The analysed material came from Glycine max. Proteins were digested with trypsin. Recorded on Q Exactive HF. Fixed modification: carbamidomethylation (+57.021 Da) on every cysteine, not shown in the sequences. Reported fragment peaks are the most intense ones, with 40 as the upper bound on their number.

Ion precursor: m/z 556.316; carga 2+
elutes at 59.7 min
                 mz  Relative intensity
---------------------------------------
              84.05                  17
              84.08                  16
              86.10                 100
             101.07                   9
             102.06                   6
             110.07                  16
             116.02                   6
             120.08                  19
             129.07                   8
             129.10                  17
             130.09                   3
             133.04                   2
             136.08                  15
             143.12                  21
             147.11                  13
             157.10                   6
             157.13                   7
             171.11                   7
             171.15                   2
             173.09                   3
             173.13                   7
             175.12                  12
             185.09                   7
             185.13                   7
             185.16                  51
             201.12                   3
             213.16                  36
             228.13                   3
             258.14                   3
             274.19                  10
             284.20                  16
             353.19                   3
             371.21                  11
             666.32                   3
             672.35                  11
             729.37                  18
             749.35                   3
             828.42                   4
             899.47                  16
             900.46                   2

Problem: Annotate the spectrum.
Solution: 147.11 (y1 +K), 371.21 (y3 +HS), 672.35 (y6 +PGF), 729.37 (y7 +G), 899.47 (y9 +AV), 213.16 (b2 +VI), 284.20 (b3 +A), 129.10 (y1-H2O), 130.09 (y1-NH3), 353.19 (y3-H2O), 185.16 (a2), 143.12 (AV-CO internal), 157.10 (VG internal), 157.13 (IA-CO internal), 171.11 (AV internal), 185.13 (IA internal), 228.13 (AVG internal), 84.08 (imm K-NH3), 86.10 (imm L/I), 110.07 (imm H), 120.08 (imm F)

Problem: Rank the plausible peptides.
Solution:
1. VIAVGPGFHSK | firm, 99%

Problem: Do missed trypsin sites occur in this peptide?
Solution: There are none.

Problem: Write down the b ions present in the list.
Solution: b2 and b3.